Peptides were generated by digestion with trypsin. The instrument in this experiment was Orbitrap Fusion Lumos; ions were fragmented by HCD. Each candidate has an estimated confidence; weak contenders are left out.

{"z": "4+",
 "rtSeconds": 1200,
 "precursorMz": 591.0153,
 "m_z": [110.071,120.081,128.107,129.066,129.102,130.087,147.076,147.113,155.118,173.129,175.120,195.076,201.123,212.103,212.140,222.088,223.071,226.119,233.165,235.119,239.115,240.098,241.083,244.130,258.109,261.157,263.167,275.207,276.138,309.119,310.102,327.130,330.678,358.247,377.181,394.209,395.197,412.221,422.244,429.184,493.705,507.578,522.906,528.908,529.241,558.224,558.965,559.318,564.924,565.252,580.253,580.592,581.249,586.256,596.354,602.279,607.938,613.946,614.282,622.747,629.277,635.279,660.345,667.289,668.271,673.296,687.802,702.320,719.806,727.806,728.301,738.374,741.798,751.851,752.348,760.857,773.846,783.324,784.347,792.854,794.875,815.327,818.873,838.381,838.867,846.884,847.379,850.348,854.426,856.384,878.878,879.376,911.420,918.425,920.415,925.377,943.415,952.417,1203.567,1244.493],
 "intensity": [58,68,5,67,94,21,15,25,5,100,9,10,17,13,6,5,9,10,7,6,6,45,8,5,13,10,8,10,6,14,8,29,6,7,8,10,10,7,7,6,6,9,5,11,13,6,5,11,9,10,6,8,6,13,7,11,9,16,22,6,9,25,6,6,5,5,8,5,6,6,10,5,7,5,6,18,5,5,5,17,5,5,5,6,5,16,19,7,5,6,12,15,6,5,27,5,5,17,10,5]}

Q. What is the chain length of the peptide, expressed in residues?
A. 19 residues long.

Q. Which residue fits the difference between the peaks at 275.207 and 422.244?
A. The interval measures 147.037 and matches methionine (M) with oxidation, residue mass 147.035.

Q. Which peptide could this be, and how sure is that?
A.
  EQSIFGDHRDEEEETHM[Oxidation]KK, 99%

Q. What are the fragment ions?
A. 129.102 -> y1-H2O, 120.081 -> F immonium, 110.071 -> H immonium, 240.098 -> b2-H2O, 327.130 -> b3-H2O, 920.415 -> y15-CH4SO^2+, 635.279 -> y15^3+, 147.113 -> y1, 130.087 -> y1-NH3, 847.379 -> y14-CH4SO^2+ isotope, 760.857 -> y12-CH4SO^2+, 792.854 -> y12^2+, 952.417 -> y15^2+, 846.884 -> y14-CH4SO^2+, 879.376 -> y14^2+ isotope, 529.241 -> y12^3+ isotope, 586.256 -> y14^3+, 258.109 -> b2, 878.878 -> y14^2+, 528.908 -> y12^3+, 395.197 -> y6^2+, 275.207 -> y2, 241.083 -> b2-NH3, 596.354 -> y5-CH4SO, 422.244 -> y3, 358.247 -> y3-CH4SO, 580.253 -> y9-NH3^2+, 330.678 -> y5^2+, 660.345 -> y5, 918.425 -> y7, 784.347 -> y12-NH3^2+, 943.415 -> y15-H2O^2+

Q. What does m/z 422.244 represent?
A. For m/z 422.244, the assignment is y3: the last 3 residues (MKK), charge 1+.